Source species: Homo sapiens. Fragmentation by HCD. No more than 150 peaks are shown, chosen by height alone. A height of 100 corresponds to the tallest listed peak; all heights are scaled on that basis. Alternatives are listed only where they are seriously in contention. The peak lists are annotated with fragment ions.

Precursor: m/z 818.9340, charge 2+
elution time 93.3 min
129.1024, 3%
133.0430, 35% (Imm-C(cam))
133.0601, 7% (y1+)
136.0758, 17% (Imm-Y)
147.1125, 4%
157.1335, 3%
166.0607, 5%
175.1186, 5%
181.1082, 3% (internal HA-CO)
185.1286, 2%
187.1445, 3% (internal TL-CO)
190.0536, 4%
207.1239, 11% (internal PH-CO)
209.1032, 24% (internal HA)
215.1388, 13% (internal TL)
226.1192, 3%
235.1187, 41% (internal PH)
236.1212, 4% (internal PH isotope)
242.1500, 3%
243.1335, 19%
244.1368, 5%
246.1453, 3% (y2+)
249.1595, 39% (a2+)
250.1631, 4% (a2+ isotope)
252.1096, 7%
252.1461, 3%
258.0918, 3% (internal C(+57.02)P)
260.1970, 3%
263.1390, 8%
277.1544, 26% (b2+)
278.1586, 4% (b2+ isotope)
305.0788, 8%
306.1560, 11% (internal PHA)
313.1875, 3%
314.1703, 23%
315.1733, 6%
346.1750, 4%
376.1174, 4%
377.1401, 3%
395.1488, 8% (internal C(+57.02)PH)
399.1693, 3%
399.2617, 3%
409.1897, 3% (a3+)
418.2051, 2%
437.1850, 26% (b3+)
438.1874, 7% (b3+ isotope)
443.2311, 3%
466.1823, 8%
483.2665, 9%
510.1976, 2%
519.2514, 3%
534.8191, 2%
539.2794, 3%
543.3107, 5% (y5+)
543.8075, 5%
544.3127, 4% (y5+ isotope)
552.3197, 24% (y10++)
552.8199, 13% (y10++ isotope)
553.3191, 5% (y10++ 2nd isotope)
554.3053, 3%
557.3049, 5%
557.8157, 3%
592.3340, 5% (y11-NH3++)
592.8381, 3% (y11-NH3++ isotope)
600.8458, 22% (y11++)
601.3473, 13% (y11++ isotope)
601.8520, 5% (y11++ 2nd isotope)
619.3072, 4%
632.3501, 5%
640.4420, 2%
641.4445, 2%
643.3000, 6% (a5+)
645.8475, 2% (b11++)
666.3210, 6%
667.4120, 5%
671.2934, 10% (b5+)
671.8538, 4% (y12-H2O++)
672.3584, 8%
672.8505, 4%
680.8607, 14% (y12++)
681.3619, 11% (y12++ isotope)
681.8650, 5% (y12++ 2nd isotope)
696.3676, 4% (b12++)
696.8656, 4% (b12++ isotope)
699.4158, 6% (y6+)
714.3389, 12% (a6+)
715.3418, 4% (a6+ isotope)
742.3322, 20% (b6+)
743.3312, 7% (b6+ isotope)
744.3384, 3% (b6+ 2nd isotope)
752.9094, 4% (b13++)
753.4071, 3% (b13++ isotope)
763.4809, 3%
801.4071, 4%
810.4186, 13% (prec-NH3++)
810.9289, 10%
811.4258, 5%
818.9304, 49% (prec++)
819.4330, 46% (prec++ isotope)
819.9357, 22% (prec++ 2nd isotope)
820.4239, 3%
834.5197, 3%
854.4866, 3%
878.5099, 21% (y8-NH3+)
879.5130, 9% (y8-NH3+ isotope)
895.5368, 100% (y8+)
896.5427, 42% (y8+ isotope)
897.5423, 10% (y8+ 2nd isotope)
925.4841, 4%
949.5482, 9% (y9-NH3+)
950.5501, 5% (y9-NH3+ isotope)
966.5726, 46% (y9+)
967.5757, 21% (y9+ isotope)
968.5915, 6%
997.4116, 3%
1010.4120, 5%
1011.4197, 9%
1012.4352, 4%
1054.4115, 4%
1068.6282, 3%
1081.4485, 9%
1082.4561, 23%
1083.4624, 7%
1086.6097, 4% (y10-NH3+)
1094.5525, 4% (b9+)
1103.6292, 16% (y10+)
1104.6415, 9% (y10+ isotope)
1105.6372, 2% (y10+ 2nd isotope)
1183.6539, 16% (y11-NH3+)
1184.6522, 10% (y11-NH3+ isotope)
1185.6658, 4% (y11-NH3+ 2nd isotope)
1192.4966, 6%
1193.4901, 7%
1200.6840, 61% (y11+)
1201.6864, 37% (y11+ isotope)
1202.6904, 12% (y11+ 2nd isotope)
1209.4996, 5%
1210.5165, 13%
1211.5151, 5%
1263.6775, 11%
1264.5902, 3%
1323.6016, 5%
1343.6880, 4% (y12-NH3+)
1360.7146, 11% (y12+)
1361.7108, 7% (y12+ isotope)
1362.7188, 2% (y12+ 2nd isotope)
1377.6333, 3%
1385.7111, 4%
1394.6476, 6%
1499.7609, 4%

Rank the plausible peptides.
YIC(+57.02)PHAPVRPVTLN
Confidence: 0.99

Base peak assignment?
The identity of the m/z 895.5368 peak is y8+: the last 8 residues (PVRPVTLN), charge 1+.

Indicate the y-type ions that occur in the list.
y1, y2, y5, y6, y8, y9, y10, y11 and y12.

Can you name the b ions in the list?
b2, b3, b5, b6, b9, b11, b12 and b13.

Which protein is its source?
Acyl-protein thioesterase 1 (LYPLA1, O75608), residues 51 to 64.